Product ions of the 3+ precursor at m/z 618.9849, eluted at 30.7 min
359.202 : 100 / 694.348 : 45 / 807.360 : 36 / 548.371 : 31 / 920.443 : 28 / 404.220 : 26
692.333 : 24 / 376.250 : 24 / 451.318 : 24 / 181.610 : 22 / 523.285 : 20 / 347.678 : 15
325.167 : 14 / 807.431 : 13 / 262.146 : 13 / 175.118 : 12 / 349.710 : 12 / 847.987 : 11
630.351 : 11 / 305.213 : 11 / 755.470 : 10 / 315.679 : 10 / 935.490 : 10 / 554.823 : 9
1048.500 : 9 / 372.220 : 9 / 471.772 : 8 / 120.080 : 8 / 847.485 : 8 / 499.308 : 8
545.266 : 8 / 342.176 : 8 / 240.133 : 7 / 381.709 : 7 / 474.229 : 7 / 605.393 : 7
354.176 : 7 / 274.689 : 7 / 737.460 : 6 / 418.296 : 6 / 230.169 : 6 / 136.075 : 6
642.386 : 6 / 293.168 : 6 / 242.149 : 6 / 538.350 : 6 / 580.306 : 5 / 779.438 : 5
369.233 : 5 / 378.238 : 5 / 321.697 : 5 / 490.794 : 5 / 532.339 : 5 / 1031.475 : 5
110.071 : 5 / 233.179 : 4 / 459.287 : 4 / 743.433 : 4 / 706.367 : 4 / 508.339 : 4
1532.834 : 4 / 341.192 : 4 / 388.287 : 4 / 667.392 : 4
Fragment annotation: 175.118 y1+ | 359.202 y3+ | 474.229 y4+ | 545.266 y5+ | 692.333 y6+ | 807.360 y7+ | 920.443 y8+ | 1048.500 y9+ | 376.250 b1+ | 523.285 b2+ | 580.306 b3+ | 694.348 b4+ | 807.431 b5+ | 935.490 b6+ | 341.192 y3-H2O+ | 342.176 y3-NH3+ | 1031.475 y9-NH3+ | 459.287 b2-CH4SO+ | 630.351 b4-CH4SO+ | 743.433 b5-CH4SO+ | 779.438 a5+ | 242.149 int(LQ) | 120.080 imm(F) | 305.213 whole tag
Assignment: [+304.2071]-AM[+15.9949]GNLQIDFADPSR
Chance of being right: 90%
PTMs: a TMTpro tag on the N-terminus and oxidation on M2
Formula: C73[13C]7H128N20[15N]2O26S
Calculated monoisotopic mass: 1853.9266 Da
Mass error: +3.4 ppm
Matched intensity: 53%
From protein: Guanine nucleotide-binding protein G(i) subunit alpha-2 (GNAI2, P04899)
Residues: 87-100
Neutral mass: 1853.933 Da
Residues the ladder does not order: P12-S13

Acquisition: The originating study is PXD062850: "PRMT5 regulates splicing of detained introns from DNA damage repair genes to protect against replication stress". The material is from Homo sapiens. Sample details: material: Merkel cell carcinoma cells. Protease used: trypsin. Instrument and fragmentation method: Orbitrap Eclipse, HCD.